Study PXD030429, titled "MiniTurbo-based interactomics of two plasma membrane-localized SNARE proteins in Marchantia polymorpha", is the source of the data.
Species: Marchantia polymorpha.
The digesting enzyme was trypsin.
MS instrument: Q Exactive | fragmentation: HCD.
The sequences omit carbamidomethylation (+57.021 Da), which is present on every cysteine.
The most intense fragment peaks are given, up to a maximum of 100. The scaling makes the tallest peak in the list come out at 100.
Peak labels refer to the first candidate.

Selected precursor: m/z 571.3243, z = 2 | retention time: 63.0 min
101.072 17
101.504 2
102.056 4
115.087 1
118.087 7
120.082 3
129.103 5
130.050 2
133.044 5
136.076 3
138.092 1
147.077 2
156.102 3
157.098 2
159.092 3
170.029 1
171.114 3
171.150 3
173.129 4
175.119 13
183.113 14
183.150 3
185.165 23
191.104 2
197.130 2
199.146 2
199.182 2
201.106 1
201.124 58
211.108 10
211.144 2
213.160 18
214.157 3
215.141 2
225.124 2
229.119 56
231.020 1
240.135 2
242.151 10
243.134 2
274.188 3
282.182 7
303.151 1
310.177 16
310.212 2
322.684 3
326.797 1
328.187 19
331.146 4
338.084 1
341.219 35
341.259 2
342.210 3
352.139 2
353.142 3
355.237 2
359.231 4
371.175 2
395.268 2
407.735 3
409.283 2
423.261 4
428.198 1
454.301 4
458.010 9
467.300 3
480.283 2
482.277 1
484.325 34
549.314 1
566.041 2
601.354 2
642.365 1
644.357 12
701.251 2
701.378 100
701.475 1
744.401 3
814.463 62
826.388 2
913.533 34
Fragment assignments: 701.38 is y6; 814.46 is y7; 201.12 is a2; 229.12 is b2; 913.53 is y8; 484.33 is y4; 185.17 is internal VL-CO; 328.19 is b3; 213.16 is internal VL; 310.18 is b3-H2O; 175.12 is y1; 644.36 is y5; 211.11 is b2-H2O; 133.04 is imm C(cam); 331.15 is internal LGC; 423.26 is b4-H2O; 102.06 is a1; 322.68 is y5²⁺; 407.74 is y7²⁺; 274.19 is y2; 467.30 is y4-NH3; 171.11 is internal LG; 171.15 is internal VV-CO; 183.15 is internal PI-CO; 310.21 is internal PIV; 211.14 is internal PI; 199.15 is internal VV; 371.18 is internal CPI; 480.28 is b5-H2O; 428.20 is internal LGCP
Assignment: EVVLGCPIVR (prob. 0.99)
Mods: only the fixed ones; Molecular formula: C50H88N14O14S; Monoisotopic mass: 1140.6325 Da; Explained intensity: 72%; Observed mass: 1140.634 Da; Residues the ladder does not order: E1-V2, P7-I8